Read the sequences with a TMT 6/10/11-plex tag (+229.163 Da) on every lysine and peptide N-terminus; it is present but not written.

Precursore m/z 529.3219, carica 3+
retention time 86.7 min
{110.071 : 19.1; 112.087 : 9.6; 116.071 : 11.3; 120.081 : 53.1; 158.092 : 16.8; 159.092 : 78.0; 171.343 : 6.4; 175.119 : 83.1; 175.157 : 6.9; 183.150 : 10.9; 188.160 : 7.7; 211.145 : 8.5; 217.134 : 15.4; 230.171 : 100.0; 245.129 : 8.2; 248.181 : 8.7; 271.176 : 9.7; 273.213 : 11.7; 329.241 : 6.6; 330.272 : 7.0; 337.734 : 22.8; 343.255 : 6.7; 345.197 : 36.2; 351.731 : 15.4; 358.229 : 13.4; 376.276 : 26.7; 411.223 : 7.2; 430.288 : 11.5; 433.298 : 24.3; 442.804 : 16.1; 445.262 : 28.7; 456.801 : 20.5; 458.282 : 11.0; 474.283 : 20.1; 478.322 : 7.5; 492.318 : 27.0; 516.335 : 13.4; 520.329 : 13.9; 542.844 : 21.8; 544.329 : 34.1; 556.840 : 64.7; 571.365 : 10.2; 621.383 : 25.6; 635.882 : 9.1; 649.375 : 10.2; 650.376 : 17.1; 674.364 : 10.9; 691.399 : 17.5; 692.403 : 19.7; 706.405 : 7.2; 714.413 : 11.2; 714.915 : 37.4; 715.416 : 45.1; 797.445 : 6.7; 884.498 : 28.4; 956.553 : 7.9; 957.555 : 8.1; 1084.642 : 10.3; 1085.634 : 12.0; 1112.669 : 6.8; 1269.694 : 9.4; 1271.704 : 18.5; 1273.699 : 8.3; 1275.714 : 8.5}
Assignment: DKPLAEWLR [very high, 99%]
Modified residues: only the fixed ones; Elemental formula: C68[13C]8H122N16[15N]2O18; Cleavages seen: 6 of 8; From protein: Phosphatidylinositol 4-phosphate 3-kinase C2 domain-containing subunit alpha (PIK3C2A, O00443); Species: Homo sapiens; Order taken from the database: P3-L4, W7-L8
What each peak is: immonium R-NH3 = 112.087, y1-NH3 = 158.092, immonium W = 159.092, y1 = 175.119, tag ion = 230.171, y2-NH3 = 271.176, b1 = 345.197, b2++ = 351.731, internal PLAE = 411.223, b4++ = 456.801, y3 = 474.283, b5++ = 492.318, b6++ = 556.840, y8++ = 621.383, y5 = 674.364, y7 = 884.498, b6 = 1112.669

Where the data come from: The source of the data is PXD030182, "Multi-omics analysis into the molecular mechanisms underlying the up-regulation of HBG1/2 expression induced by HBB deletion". Sample origin: Homo sapiens. Experimental condition: strain: HUDEP2; material: cells; mixed conditions: wild type and HBB knockout. Proteolysis: trypsin. For these measurements the instrument was LTQ Orbitrap and fragmentation was done by HCD.